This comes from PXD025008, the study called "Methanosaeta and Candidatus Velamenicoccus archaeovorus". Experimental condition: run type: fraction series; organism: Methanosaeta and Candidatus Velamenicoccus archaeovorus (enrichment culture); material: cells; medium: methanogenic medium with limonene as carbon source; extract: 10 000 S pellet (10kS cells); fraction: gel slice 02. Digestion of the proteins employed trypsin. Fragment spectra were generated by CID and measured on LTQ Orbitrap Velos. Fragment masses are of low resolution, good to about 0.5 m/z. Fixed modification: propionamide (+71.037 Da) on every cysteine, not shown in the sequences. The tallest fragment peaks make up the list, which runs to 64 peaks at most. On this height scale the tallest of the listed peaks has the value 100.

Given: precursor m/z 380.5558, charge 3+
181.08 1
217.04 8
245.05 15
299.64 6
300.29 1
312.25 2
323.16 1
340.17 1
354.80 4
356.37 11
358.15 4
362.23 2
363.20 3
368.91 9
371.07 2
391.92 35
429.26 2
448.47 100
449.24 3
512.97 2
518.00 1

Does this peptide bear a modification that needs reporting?
None.

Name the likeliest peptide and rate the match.
- DELALGRPLR - confident, 99%

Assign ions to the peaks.
a2 217.04 | b2 245.05 | y5++ 299.64 | y6++ 356.37 | b3 358.15 | y7++ 391.92 | y8++ 448.47